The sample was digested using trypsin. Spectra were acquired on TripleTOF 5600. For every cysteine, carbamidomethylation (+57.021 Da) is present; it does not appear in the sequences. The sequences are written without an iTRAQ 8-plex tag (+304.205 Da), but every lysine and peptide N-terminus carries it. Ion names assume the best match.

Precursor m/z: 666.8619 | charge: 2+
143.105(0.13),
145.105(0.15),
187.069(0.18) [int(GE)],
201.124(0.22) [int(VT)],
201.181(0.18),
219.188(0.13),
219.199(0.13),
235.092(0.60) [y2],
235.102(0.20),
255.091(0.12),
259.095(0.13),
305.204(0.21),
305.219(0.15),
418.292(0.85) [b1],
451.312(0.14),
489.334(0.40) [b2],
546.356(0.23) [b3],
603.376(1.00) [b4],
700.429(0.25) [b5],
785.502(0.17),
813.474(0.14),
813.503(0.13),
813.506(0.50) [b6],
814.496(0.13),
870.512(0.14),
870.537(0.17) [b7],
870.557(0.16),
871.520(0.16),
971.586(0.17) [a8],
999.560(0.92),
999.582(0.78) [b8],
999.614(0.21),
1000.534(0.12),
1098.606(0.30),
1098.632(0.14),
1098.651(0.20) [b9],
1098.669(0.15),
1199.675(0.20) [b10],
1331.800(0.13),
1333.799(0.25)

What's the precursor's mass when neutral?
1331.709 Da, where the mass equals 2 times (m/z − 1.00728).

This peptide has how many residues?
A total of 11 residues.

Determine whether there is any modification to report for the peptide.
Negative.

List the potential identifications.
  IAGGPLGEVTD [0.99]

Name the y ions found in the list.
y2.

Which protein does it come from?
Chlorophyll a-b binding protein, chloroplastic (Ahy_A05g021819, A0A445CYP2), residues 175 to 185; number of other genes with the same peptide: 1.

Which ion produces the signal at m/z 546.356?
The signal at m/z 546.356 corresponds to b3, namely the first 3 residues (IAG), charge 1+.

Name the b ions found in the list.
b1, b2, b3, b4, b5, b6, b7, b8, b9 and b10.